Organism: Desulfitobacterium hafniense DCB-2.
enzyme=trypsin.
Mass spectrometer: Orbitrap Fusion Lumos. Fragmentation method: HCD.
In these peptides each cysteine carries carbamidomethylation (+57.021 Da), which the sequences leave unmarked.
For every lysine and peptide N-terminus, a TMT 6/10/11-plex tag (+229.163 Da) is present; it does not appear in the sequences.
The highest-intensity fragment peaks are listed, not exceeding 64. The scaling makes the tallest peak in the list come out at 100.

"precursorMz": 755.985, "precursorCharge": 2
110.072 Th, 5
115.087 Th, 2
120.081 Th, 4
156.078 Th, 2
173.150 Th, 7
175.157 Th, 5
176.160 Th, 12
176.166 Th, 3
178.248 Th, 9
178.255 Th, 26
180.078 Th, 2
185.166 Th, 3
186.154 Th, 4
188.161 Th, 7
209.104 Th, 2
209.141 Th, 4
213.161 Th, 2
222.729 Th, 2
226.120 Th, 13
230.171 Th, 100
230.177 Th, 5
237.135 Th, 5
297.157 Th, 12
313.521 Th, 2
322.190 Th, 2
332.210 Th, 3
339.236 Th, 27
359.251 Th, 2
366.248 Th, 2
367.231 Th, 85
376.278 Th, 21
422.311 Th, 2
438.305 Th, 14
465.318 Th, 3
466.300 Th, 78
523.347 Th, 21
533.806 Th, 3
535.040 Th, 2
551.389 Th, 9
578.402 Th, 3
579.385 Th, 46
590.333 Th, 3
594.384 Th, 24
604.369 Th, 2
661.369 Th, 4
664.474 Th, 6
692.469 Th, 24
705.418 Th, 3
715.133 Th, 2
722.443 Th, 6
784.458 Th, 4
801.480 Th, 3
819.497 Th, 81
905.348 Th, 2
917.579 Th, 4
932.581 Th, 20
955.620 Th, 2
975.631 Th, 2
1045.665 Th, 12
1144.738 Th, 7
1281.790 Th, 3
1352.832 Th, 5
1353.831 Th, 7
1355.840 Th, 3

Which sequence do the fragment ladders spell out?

The neutral mass of the precursor (m/z 755.985, 2+) is 1509.955 Da.

The y ions, taken from the C-terminus, build up from water plus a proton (19.018):
y1 376.278: +357.260 = K(+229.16)
y2 523.347: +147.069 = F
y3 594.384: +71.037 = A
y4 722.443: +128.059 = Q
y5 819.497: +97.054 = P
y6 932.581: +113.084 = L/I
y7 1045.665: +113.084 = L/I
y8 1144.738: +99.073 = V
Gap from the last y ion to MH+: 366.22 = H with the terminal +229.16

b-ion series, N-terminus onward, starting at 1.007 (a proton):
b1 367.231: +366.224 = H with the terminal +229.16
b2 466.300: +99.069 = V
b3 579.385: +113.085 = L/I
b4 692.469: +113.084 = L/I
b6 917.579: +225.110 = maybe P + Q; order not shown
Delta (MH+ - H2O - last b): 575.37 = a gap (residues unknown)

The peptide that matches is HVILPQAFK, with a calculated mass of 1509.944 Da. Telling L from I takes more than these masses.

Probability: 99%
Explained peaks: 376.278 = y(1), 523.347 = y(2), 594.384 = y(3), 722.443 = y(4), 819.497 = y(5), 932.581 = y(6), 1045.665 = y(7), 1144.738 = y(8), 367.231 = b(1), 466.300 = b(2), 579.385 = b(3), 692.469 = b(4), 917.579 = b(6), 359.251 = y(1)-NH3, 705.418 = y(4)-NH3, 339.236 = a(1), 438.305 = a(2), 551.389 = a(3), 664.474 = a(4), 185.166 = int VI-CO, 213.161 = int VI, 226.120 = int PQ, 297.157 = int PQA, 110.072 = imm. H, 120.081 = imm. F, 230.171 = intact tag